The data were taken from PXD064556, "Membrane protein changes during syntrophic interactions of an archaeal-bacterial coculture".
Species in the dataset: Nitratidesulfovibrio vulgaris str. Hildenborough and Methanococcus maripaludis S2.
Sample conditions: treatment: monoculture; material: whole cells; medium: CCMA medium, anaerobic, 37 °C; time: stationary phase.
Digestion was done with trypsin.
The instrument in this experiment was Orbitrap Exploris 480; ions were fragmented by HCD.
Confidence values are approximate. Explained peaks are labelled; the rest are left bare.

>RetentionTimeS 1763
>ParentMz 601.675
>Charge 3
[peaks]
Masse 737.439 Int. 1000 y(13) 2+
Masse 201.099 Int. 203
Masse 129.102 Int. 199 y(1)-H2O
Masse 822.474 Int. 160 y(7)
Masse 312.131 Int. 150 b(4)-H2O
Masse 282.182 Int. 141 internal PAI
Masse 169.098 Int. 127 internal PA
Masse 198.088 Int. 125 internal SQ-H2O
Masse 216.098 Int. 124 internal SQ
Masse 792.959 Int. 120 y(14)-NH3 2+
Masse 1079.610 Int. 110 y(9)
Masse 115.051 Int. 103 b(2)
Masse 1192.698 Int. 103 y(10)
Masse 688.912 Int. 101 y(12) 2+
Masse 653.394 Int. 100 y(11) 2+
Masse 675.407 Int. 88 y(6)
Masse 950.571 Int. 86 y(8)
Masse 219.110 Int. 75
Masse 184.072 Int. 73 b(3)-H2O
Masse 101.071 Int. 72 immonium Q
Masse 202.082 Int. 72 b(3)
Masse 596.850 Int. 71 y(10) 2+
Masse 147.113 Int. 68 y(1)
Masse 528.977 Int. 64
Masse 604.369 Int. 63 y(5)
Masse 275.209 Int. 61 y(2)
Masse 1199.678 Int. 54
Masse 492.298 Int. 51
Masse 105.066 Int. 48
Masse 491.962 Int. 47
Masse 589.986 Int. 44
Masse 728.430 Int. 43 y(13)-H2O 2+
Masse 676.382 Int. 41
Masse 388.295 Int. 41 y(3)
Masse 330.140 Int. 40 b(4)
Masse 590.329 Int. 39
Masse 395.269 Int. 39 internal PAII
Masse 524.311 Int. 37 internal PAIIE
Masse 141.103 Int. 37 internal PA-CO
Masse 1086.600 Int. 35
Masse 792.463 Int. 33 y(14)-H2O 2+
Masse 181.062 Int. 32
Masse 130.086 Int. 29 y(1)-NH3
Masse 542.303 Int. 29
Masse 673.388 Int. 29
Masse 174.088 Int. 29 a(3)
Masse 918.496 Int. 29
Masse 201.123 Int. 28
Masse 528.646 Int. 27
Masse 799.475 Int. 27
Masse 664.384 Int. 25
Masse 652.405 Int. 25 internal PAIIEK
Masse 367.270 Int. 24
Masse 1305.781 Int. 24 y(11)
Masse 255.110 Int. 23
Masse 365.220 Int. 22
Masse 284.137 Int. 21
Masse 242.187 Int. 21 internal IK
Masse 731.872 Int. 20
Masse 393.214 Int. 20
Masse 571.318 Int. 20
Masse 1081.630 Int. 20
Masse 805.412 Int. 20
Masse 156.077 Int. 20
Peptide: GGSQPAIIEKFASEIKK
Probability: 0.99
Other candidates: none close
Mods: none; Elemental formula: C81H135N21O25; Bonds covered: 14 of 16; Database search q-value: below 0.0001; Source protein: 5,10-methenyltetrahydromethanopterin hydrogenase (hmd, Q6M0Z1); Measured neutral mass: 1802.003 Da; Order taken from the database: S13-E14